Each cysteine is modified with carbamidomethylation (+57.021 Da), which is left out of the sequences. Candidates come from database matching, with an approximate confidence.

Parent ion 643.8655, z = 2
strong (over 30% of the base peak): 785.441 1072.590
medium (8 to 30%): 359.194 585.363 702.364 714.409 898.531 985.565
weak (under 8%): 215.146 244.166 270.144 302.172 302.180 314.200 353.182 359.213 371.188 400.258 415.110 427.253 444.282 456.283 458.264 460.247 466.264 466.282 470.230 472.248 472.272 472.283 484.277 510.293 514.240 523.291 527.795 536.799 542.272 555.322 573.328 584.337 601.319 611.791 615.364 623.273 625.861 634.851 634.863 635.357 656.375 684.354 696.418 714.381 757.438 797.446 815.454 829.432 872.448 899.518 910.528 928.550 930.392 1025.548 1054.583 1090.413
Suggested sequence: TISSLAELIDPK
How sure: high
PTMs: none | Elemental formula: C57H99N13O20 | Precursor mass error: +2.7 ppm | Explained intensity: 74% | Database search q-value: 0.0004 | Order taken from the database: T1-I2, P11-K12
Peak assignments: {"y10": 1072.590, "y7": 785.441, "y6": 714.409, "y9": 985.565, "y5": 585.363, "y3": 359.194, "y8": 898.531, "b7": 702.364, "y2": 244.166, "b5-H2O": 484.277, "b6-H2O": 555.322, "b6": 573.328, "b8": 815.454, "internal LAEL": 427.253, "prec-NH3 2+": 635.357, "y4": 472.272, "y10-H2O": 1054.583, "b9": 928.550, "y11-H2O 2+": 584.337, "b10-H2O": 1025.548, "prec-H2O 2+": 634.863, "b7-H2O": 684.354, "y10 2+": 536.799, "b9-H2O": 910.528, "b3": 302.172, "b8-H2O": 797.446, "b4-H2O": 371.188, "y10-H2O 2+": 527.795}

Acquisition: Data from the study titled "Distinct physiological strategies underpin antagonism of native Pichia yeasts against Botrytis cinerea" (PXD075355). Species listed for the study: Pichia kudriavzevii and Pichia kluyveri. Sample details: material: cells from culture; treatment: mono-culture. Digestion protease: trypsin. Mass spectrometer: timsTOF Pro.